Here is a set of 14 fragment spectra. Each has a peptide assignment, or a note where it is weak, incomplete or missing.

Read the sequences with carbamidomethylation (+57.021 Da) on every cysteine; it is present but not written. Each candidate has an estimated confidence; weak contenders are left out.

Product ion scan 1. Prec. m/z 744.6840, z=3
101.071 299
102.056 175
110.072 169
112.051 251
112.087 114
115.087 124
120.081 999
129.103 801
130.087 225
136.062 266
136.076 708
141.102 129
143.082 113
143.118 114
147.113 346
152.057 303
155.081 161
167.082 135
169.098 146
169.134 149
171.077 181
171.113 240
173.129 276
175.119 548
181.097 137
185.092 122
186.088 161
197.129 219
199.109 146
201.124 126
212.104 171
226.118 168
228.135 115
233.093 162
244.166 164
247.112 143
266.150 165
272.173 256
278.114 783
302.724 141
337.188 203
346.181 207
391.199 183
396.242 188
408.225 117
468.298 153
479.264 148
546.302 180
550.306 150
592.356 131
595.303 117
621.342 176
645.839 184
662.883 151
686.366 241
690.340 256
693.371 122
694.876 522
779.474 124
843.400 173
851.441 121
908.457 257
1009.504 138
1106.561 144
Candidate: YNLAGQLNAT(ph)PTGGTFTVNGR [0.99]
Molecular formula: C93H147N28O34P
Share of listed intensity explained: 36%
Peak labels:
101.071 → immonium Q
112.087 → immonium R-NH3
120.081 → immonium F
136.076 → immonium Y
175.119 → y1
278.114 → b2
346.181 → y3
391.199 → b3
546.302 → y5
595.303 → y12-H3PO4^2
690.340 → y20^3
693.371 → y6
851.441 → y8
908.457 → y9
1009.504 → y10
1106.561 → y11

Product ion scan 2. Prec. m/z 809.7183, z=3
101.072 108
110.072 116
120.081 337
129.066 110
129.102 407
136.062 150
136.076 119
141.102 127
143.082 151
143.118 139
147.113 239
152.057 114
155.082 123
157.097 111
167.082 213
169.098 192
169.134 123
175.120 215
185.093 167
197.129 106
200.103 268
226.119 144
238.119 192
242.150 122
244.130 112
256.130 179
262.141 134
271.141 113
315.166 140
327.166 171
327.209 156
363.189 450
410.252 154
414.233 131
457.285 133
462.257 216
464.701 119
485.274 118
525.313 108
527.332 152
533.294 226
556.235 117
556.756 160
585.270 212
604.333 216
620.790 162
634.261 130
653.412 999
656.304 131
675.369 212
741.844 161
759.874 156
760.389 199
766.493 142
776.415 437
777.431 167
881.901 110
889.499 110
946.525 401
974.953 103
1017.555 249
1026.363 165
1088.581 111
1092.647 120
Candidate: no reliable match

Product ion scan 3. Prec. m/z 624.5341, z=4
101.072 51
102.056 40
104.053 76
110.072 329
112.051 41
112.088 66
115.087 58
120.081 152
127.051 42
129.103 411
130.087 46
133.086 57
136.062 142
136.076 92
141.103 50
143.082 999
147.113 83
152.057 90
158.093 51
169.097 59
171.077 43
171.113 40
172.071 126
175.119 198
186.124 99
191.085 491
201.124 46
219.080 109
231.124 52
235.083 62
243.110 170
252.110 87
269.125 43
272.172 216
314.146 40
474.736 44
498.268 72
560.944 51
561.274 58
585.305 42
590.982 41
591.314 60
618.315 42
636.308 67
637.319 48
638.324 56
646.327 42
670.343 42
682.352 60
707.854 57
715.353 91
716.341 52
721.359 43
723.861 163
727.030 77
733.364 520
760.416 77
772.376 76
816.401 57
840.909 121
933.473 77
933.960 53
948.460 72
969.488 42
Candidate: no confident match

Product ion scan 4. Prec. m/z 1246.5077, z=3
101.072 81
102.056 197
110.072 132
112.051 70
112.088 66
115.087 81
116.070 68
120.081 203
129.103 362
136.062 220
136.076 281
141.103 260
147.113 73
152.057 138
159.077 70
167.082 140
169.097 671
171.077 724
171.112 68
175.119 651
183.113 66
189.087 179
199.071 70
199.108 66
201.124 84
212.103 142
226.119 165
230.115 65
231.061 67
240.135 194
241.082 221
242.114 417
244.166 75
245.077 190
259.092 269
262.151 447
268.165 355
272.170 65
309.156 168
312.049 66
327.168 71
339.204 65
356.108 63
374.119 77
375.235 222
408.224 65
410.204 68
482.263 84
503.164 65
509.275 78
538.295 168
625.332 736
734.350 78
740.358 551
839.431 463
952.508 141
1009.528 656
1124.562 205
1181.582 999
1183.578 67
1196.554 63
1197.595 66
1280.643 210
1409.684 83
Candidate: no peptide assigned

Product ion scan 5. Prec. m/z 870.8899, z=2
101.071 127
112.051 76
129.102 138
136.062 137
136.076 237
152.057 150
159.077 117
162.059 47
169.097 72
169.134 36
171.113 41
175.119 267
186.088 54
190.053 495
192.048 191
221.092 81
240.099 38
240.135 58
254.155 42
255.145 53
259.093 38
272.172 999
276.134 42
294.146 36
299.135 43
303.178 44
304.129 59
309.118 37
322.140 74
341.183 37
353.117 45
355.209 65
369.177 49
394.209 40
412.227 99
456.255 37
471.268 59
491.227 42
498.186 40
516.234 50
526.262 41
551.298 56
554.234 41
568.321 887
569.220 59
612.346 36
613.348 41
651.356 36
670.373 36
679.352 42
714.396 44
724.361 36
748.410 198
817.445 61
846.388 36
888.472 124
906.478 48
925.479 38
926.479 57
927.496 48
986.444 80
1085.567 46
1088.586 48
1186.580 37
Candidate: LGQGTS(ph)IASPT(ph)PPAQR [0.45]; else LGQGTSIAS(ph)PT(ph)PPAQR [0.35]; else LGQGT(ph)SIASPT(ph)PPAQR [0.10]
Peak labels (top candidate):
101.071 → immonium Q
171.113 → b2
175.119 → y1
303.178 → y2
394.209 → internal PPAQ
471.268 → y4
526.262 → b6-H3PO4
551.298 → y5-NH3
568.321 → y5
651.356 → y6-H3PO4
748.410 → y7-H3PO4
846.388 → y7
906.478 → y9-H3PO4
986.444 → y9-H2O

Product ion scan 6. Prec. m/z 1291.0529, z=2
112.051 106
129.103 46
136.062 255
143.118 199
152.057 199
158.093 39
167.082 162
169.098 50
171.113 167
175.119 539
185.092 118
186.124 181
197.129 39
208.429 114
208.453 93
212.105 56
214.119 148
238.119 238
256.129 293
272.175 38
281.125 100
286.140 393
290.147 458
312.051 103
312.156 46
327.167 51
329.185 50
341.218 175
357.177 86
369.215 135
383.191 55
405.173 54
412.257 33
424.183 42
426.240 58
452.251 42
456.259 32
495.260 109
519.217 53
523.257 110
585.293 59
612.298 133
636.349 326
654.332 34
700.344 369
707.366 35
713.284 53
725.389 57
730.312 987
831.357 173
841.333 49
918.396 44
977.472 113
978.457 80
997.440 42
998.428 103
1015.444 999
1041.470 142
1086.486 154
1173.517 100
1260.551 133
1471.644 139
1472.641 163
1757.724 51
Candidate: unknown

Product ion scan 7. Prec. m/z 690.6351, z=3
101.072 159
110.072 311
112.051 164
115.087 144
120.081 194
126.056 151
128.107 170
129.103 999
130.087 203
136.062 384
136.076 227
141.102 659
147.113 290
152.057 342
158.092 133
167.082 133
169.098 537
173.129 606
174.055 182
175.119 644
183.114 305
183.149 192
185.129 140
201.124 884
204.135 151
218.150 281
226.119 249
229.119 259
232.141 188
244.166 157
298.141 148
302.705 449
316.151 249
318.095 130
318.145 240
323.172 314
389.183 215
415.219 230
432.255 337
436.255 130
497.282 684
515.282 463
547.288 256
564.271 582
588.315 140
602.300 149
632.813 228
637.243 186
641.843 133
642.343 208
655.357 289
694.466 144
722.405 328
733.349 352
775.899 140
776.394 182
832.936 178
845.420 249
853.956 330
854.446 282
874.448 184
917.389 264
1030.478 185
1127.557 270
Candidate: VTVDISDDPIS(ph)DGEDTVGR [0.98]
Molecular formula: C81H133N22O39P
Share of listed intensity explained: 30%
Peak labels:
158.092 → y1-NH3
173.129 → a2
175.119 → y1
183.114 → b2-H2O
201.124 → b2
232.141 → y2
298.141 → internal TVD-H2O
316.151 → internal TVD
318.095 → internal SDD
415.219 → b4
432.255 → y4
547.288 → y5
564.271 → y11-H3PO4^2
733.349 → y7
917.389 → y9-H3PO4
1030.478 → y10-H3PO4

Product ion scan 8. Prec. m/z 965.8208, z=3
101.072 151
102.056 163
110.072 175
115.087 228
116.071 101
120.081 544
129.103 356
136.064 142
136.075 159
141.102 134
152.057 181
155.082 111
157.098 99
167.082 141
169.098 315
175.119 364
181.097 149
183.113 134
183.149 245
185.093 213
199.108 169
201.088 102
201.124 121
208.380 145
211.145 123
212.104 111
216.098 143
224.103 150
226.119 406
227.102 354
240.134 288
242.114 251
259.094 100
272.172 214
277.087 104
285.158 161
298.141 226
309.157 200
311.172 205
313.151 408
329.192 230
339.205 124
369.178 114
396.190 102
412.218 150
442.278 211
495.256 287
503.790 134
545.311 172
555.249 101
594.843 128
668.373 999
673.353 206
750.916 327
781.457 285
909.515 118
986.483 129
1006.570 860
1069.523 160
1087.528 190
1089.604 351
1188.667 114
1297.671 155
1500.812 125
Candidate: KSQIDTPSETPLPSGAVT(ph)PQLPELGPR [0.99]
Molecular formula: C123H204N33O45P
Share of listed intensity explained: 64%
Peak labels:
101.072 → immonium Q
102.056 → immonium E
155.082 → internal GP
157.098 → internal PS-CO
167.082 → internal PS-H2O
175.119 → y1
183.149 → internal PL-CO
185.093 → internal PS
199.108 → b2-NH3
211.145 → internal PL
216.098 → internal SQ
224.103 → internal PSG-H2O
226.119 → internal PQ
227.102 → internal PE
242.114 → internal PSG
272.172 → y2
313.151 → internal PSGA
329.192 → y3
339.205 → internal PQL
412.218 → internal PSGAV
442.278 → y4
503.790 → y9^2
545.311 → y10-H3PO4^2
594.843 → y11-H3PO4^2
668.373 → y6
673.353 → b6
750.916 → y15-H3PO4^2
781.457 → y7
909.515 → y8
986.483 → b9
1006.570 → y9
1069.523 → b10-H2O
1087.528 → b10
1089.604 → y10-H3PO4
1188.667 → y11-H3PO4
1297.671 → b12
1500.812 → y15-H3PO4

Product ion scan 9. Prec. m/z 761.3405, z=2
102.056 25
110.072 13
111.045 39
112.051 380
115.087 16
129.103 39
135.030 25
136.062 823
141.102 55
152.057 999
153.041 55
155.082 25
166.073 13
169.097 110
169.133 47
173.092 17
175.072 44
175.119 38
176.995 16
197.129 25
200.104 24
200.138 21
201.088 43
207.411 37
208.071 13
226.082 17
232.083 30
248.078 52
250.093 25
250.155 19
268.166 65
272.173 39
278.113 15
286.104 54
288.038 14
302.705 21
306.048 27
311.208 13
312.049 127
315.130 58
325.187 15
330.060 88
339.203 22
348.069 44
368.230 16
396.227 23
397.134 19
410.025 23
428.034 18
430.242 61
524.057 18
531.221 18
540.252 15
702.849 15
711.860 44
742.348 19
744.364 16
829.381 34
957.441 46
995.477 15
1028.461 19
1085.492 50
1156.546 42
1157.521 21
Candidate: APVAGAGASGAS(ph)DGTPR [0.60]; else APVAGAGAS(ph)GASDGTPR [0.35]
Peak labels (top candidate):
141.102 → a2
169.097 → b2
175.119 → y1
250.155 → b3-H2O
268.166 → b3
272.173 → y2
311.208 → a4
339.203 → b4
368.230 → a5
396.227 → b5
430.242 → y4
742.348 → y8-H3PO4
829.381 → y9-H3PO4
957.441 → y11-H3PO4
1085.492 → y13-H3PO4
1156.546 → y14-H3PO4

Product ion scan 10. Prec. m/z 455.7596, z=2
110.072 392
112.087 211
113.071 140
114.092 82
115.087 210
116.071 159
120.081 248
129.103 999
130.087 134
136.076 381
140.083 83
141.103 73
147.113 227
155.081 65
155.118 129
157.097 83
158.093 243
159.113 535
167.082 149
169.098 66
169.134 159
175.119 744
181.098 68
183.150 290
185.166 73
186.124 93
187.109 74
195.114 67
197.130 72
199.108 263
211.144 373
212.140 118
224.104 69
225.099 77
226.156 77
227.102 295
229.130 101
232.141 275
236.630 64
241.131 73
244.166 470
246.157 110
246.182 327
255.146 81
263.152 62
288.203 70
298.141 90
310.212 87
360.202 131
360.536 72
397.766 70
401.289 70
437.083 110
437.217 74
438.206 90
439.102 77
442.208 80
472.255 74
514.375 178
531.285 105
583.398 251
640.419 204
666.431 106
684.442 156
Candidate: KTS(ph)LLLR [0.85]; else KT(ph)SLLLR [0.15]
Molecular formula: C37H72N11O13P
Share of listed intensity explained: 19%
Peak labels (top candidate):
112.087 → immonium R-NH3
158.093 → y1-NH3
175.119 → y1
212.140 → b2-H2O
288.203 → y2
360.202 → b6-NH3^2
401.289 → y3
514.375 → y4
583.398 → y5-H3PO4
684.442 → y6-H3PO4

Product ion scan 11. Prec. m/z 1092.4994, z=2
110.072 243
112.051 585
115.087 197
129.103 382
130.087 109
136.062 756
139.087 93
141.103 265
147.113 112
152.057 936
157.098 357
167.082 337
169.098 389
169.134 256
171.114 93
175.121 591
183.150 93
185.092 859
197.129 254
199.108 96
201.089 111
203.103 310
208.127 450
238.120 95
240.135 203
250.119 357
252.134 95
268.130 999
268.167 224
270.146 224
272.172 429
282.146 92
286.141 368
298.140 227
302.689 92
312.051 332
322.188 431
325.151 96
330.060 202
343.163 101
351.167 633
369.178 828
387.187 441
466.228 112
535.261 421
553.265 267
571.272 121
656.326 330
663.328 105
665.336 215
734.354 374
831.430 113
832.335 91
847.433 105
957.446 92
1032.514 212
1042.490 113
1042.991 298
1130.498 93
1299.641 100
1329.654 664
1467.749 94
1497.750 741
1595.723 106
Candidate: TTPSTTPAPAEGQIAQGSS(ph)FR [0.70]; else TTPSTTPAPAEGQIAQGS(ph)SFR [0.25]
Peak labels (top candidate):
175.121 → y1
185.092 → b2-H2O
203.103 → b2
240.135 → internal APA
252.134 → internal TPA-H2O
268.130 → internal TPS-H2O
270.146 → internal TPA
282.146 → b3-H2O
286.141 → internal TPS
298.140 → internal PAE
322.188 → y2
369.178 → b4-H2O
387.187 → b4
466.228 → internal PAPAE
535.261 → y5-H3PO4
571.272 → b6-H2O
663.328 → y6-H3PO4
665.336 → y13-H3PO4^2
734.354 → y7-H3PO4
832.335 → y7
847.433 → y8-H3PO4
1032.514 → y10-H3PO4
1130.498 → y10
1329.654 → y13-H3PO4
1497.750 → y15-H3PO4
1595.723 → y15

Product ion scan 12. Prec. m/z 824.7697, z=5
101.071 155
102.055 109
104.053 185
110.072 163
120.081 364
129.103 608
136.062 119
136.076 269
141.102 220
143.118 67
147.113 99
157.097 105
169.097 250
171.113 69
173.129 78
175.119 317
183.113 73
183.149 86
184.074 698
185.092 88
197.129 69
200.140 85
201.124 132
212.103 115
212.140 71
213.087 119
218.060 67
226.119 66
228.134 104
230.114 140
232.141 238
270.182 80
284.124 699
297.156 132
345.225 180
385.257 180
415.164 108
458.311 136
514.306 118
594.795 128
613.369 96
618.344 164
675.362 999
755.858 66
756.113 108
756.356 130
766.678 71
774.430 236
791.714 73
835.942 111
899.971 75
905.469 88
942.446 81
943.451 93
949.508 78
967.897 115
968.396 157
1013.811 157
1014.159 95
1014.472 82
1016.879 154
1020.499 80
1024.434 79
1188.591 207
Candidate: no reliable match

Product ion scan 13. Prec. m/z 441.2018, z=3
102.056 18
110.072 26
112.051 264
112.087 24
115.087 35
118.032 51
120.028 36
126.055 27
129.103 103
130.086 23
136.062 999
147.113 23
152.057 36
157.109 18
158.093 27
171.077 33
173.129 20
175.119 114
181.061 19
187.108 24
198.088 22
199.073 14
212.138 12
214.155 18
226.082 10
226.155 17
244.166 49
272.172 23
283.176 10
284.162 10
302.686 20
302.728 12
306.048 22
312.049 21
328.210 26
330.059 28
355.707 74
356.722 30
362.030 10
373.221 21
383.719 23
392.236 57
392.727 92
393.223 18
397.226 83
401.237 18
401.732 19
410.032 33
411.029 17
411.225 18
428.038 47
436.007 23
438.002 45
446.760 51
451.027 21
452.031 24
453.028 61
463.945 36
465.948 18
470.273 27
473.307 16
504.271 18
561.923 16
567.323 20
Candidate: none found

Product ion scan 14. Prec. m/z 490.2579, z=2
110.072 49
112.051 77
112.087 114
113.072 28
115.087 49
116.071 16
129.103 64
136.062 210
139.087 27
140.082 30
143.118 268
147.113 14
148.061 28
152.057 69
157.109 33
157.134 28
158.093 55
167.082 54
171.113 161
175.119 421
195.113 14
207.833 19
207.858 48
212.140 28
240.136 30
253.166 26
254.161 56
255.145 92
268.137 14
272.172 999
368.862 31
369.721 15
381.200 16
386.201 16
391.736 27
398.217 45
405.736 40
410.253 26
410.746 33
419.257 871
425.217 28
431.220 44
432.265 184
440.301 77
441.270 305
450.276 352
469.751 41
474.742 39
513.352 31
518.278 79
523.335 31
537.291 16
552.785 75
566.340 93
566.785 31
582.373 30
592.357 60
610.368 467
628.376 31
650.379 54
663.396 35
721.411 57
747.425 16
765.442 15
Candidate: unknown

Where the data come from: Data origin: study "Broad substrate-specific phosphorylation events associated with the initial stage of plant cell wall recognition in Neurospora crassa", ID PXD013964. The origin of the sample is Neurospora crassa. The mass spectrometer used for acquisition was Q Exactive.